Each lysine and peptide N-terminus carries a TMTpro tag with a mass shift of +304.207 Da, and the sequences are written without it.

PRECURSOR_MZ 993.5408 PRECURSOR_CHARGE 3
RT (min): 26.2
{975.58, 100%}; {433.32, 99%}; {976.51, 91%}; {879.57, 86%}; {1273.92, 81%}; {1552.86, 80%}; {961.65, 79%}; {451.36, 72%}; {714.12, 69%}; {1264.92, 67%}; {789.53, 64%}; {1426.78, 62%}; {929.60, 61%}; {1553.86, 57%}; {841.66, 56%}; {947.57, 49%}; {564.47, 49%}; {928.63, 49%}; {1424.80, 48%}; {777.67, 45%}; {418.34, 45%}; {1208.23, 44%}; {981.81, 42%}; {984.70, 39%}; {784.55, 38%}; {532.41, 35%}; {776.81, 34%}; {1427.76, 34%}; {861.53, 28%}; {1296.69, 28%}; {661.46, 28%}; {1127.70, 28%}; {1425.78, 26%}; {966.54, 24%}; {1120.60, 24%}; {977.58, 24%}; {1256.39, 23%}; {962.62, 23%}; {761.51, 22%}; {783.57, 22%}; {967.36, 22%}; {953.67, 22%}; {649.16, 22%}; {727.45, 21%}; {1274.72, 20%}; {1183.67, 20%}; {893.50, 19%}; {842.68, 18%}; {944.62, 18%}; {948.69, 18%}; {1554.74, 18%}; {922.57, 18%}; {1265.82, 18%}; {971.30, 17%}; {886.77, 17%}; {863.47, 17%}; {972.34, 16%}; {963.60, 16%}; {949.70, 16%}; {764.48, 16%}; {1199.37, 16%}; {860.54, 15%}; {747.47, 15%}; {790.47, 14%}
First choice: QPGPVTNGQLQQPTTGAASGGYIK, 0.99
Modifications: only the fixed ones | Formula: C118[13C]14H214N32[15N]4O41 | Protein match: Synaptosomal-associated protein 23 (SNAP23, O00161) | Residues: 118-141 | Organism: Homo sapiens | Neutral mass: 2977.601 Da | Residues whose order the peaks leave open: P2-V5, T6-Q9, P13-T15, G16-A18
Labelled peaks: 433.32 b(1) | 451.36 y(1) | 564.47 y(2) | 714.12 y(12)^2+ | 727.45 y(3) | 776.81 b(12)^2+ | 783.57 b(5) | 784.55 y(4) | 841.66 y(5) | 842.68 y(5) M+1 | 928.63 y(6) | 953.67 y(16)-H2O^2+ | 1127.70 y(9) | 1183.67 b(9) | 1199.37 b(22)-H2O^2+ | 1208.23 b(22)^2+ | 1264.92 b(23)^2+ | 1273.92 y(23)^2+ | 1296.69 b(10) | 1424.80 b(11) | 1425.78 b(11) M+1 | 1426.78 y(12) | 1427.76 y(12) M+1 | 1552.86 b(12) | 1553.86 b(12) M+1

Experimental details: In terms of species, the sample is from Homo sapiens. Protease for the digest: trypsin. Measured on Orbitrap Fusion Lumos (CID). Fragments were measured at unit resolution, so match them within 0.5 m/z.